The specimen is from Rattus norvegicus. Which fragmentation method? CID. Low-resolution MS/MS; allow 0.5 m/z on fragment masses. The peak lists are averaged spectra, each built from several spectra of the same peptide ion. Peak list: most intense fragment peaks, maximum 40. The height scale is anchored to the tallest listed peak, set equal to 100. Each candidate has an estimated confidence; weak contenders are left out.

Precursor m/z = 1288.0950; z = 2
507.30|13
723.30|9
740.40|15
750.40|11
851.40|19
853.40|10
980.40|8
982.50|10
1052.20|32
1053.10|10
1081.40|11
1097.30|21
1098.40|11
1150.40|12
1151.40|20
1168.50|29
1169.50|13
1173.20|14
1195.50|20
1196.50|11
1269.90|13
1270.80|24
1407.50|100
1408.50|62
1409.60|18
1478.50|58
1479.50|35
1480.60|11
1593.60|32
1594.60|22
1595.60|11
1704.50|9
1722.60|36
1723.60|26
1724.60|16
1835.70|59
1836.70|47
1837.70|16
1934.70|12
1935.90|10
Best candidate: TENQPAVLEDAPDNTETGSVC(cam)TKV
P(correct): 99%
Modifications: carbamidomethylation on C21
Source protein: Solute carrier family 23 member 1 (Slc23a1, Q9WTW7)
Location: 581-604
Order taken from the database: T1-E2, N3-Q4, P5-A6, P12-D13, G18-V20, C21-V24
Annotated peaks:
- y13, 1407.50
- y13 13C, 1408.50
- y17, 1835.70
- y14, 1478.50
- y17 13C, 1836.70
- y16, 1722.60
- y14 13C, 1479.50
- y20++, 1052.20
- y15, 1593.60
- b11, 1168.50
- y16 13C, 1723.60
- y15 13C, 1594.60
- b10, 1097.30
- y11, 1195.50
- b11-NH3, 1151.40
- y8, 851.40
- b7, 740.40
- y22++, 1173.20
- y4, 507.30
- b11 13C, 1169.50
- y18, 1934.70
- b11-H2O, 1150.40
- y11 13C, 1196.50
- y7, 750.40
- y10, 1081.40
- b10 13C, 1098.40
- b9, 982.50
- b8, 853.40
- y16-H2O, 1704.50
- b7-NH3, 723.30
- y9, 980.40